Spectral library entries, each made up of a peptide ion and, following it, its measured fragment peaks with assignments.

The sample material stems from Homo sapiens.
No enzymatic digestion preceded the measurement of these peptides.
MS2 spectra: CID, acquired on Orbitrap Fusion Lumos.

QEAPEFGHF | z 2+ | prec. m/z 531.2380
151.084 29
166.086 4 y1
178.255 20
178.265 22
227.103 4 int. PE
240.098 12 b2-H2O
258.108 5 b2
303.145 11 y2
311.134 15 b3-H2O
312.119 14 b3-NH3
360.166 39 y3
364.211 4
367.168 100 y6++
374.170 9 int. PEF
402.687 18 y7++
407.732 6
423.214 4
425.696 39
433.265 13
439.257 4
439.693 48 b8-H2O++
448.697 30 b8++
457.215 13
472.254 6
472.747 47
481.299 6
482.207 15
496.247 6
499.231 5
499.745 4
507.236 42 y4
511.284 5
513.152 9
513.190 9
513.224 55
513.826 10
514.217 6
514.256 63
517.144 4
519.117 9
537.230 14 b5-H2O
538.214 11 b5-NH3
541.491 4
553.987 5
560.001 5
563.028 4
570.455 4
616.218 4
623.826 5
624.329 10
628.294 22
635.353 5
663.811 6
666.866 4
684.301 13 b6-H2O
685.287 14 b6-NH3
714.335 10
733.330 78 y6
741.320 32 b7-H2O
804.367 33 y7
824.448 11
846.433 4
858.432 5
944.479 5
Probability: 0.99

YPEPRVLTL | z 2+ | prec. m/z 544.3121
151.081 9
166.086 8
178.261 22
227.102 11
233.128 10 a2
233.149 8 y2
237.123 4
261.122 14 b2
279.170 12
295.164 7
316.059 10
390.164 25 b3
396.241 7
439.249 45
440.697 7
452.746 4
453.247 13
453.740 6
453.773 7 y8-H2O++
462.252 9
462.778 100 y8++
464.765 7
470.120 6
471.097 4
477.692 11
477.737 10
478.194 64
478.238 58
478.766 10 b8++
479.264 10 b8++ M+1
500.716 20
520.274 7
520.738 4
521.280 8
522.711 26
526.145 6
526.185 18
526.228 11
526.299 7
526.339 12
527.269 12
566.203 8
567.205 9
577.345 8
654.007 6
675.323 4
678.393 9
680.444 4 y6-H2O
698.455 93 y6
726.419 7
791.404 9
792.405 37
793.392 25
797.451 14
809.484 7 y7-H2O
822.443 8
827.497 42 y7
855.471 19 b7
906.469 35
907.369 16
923.376 18
924.551 14 y8
955.378 10
955.475 13
Probability: 0.99

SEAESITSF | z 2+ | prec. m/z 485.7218
151.081 12
151.093 8
166.086 7 y1
178.259 24
184.073 35
202.107 43
253.118 8 y2
284.185 100
285.182 20
324.217 11
338.138 7
354.166 48 y3
357.176 3
363.218 12
367.260 16
382.197 16
385.184 3
385.237 15
385.269 25
406.140 11
417.161 10 b4
417.891 6
427.194 11
428.683 3
440.075 10
440.111 4
442.789 7
449.182 3
451.223 3
463.259 6
467.153 7
467.189 18
467.225 10
467.712 14
467.771 5
468.075 6
468.115 6
468.238 10
469.229 3
497.711 4
512.768 8
541.298 3
554.282 15 y5
562.305 3
563.648 8
563.982 6
564.316 3
569.323 8
569.654 6
589.284 23 a6
590.815 13
599.265 7 b6-H2O
603.281 7
617.277 65 b6
626.333 3
626.834 6
633.288 7
686.395 6
718.324 6 b7
724.472 8
766.345 11
805.358 8 b8
853.375 3
854.460 12
Probability: 0.99